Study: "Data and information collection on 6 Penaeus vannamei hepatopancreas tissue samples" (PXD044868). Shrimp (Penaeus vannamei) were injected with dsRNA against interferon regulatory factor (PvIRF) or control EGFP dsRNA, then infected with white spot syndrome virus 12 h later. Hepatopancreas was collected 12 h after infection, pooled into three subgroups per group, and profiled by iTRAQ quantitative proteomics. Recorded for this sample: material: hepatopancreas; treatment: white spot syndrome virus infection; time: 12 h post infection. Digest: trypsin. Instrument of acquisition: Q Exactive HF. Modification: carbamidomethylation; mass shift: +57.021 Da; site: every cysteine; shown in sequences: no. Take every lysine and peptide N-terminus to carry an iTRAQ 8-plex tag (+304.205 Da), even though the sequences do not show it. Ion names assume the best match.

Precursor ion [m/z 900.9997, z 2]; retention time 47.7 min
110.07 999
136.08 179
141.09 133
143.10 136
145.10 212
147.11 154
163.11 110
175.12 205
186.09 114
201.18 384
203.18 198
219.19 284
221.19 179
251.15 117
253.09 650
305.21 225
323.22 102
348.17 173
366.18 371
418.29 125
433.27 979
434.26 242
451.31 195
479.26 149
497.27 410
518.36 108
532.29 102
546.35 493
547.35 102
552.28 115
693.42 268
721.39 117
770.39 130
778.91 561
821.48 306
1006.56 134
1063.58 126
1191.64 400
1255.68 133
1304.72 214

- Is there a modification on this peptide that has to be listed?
  Nope.

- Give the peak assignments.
  imm(H) = 110.07 | b1+ = 433.27 | internal HD = 253.09 | b11++ = 778.91 | b2+ = 546.35 | y4+ = 497.27 | b8+ = 1191.64 | internal IHD = 366.18 | b4+ = 821.48 | b3+ = 693.42 | b9+ = 1304.72 | y4-H2O+ = 479.26 | b6+ = 1006.56 | b11-NH3++ = 770.39 | b7+ = 1063.58 | b10++ = 721.39 | internal IH = 251.15 | internal QG = 186.09 | a2+ = 518.36

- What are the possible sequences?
  QIFQGQGQIHDLI (99%)

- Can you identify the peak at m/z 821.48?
  It is b4+ at m/z 821.48: the first 4 residues (QIFQ), charge 1+.

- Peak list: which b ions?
  b1, b2, b3, b4, b6, b7, b8, b9, b10 and b11.